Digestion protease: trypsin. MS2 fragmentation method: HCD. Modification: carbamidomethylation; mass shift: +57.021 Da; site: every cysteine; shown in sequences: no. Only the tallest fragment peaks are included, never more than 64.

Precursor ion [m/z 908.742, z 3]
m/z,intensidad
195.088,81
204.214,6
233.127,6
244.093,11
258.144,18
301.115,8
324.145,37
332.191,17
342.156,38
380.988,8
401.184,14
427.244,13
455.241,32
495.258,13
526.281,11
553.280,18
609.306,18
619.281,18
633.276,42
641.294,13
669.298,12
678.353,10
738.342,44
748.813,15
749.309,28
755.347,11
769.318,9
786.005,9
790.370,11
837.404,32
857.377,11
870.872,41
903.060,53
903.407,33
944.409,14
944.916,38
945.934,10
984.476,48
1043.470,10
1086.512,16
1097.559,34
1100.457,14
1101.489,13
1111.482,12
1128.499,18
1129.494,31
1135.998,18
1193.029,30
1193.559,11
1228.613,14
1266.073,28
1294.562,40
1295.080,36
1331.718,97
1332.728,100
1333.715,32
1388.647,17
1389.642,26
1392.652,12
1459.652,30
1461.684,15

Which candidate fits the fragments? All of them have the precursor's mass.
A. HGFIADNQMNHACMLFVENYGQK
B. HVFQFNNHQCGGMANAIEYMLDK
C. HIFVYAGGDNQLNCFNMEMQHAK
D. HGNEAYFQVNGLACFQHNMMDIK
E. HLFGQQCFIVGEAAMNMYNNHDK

Candidate A, HGFIADNQMNHACMLFVENYGQK. Per candidate, the matched b and y ions number 21 for A, 0 for B, 0 for C, 1 for D and 1 for E.

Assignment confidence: 0.99
Assignments: 195.088 -> b2, 244.093 -> internal-EN, 258.144 -> y2-17, 301.115 -> internal-ADN, 324.145 -> b3-18, 332.191 -> y3, 342.156 -> b3, 427.244 -> a4, 455.241 -> b4, 495.258 -> y4, 526.281 -> b5, 609.306 -> y5, 633.276 -> b11^2, 641.294 -> b6, 738.342 -> y6, 748.813 -> b13^2, 755.347 -> b7, 790.370 -> y13-17^2, 837.404 -> y7, 870.872 -> b15^2, 903.060 -> parent-17^3, 944.409 -> b16^2, 984.476 -> y8, 1097.559 -> y9, 1111.482 -> b10-17, 1128.499 -> b10, 1228.613 -> y10, 1388.647 -> y11, 1389.642 -> y11+i, 1459.652 -> y12